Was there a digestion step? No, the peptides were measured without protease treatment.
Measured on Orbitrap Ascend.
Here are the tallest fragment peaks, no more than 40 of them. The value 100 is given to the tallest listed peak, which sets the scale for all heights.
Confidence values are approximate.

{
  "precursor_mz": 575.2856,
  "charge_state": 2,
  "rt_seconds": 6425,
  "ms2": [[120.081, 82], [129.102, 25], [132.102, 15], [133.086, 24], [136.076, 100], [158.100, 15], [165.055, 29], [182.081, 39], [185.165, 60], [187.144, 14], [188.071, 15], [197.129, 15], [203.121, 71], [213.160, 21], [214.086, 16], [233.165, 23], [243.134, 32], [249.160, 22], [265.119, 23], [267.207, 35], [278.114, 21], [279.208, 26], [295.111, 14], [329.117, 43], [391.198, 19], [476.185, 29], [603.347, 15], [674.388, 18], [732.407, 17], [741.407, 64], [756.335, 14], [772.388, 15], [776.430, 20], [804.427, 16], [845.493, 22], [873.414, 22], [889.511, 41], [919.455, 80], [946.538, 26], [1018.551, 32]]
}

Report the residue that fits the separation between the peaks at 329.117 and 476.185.
Delta = 147.068; match: phenylalanine (F) (residue mass 147.068).

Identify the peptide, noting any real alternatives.
VLYNIAFM(+15.99)Y, high, 99%

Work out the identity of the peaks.
120.081 = immonium F | 136.076 = immonium Y | 182.081 = y1 | 185.165 = a2 | 213.160 = b2 | 265.119 = y2-CH4SO | 329.117 = y2 | 391.198 = LYN internal | 476.185 = y3 | 603.347 = b5 | 674.388 = b6 | 804.427 = b7-NH3 | 873.414 = y7-CH4SO

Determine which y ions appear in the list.
y1, y2 and y3.

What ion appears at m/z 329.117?
That's y2 at m/z 329.117, in other words the last 2 residues (MY), charge 1+.

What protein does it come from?
Neutrophil cytosol factor 2 (NCF2, P19878), residues 123 to 131.

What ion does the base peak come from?
Ion: immonium Y. m/z: 136.076. Corresponds to the immonium ion of tyrosine.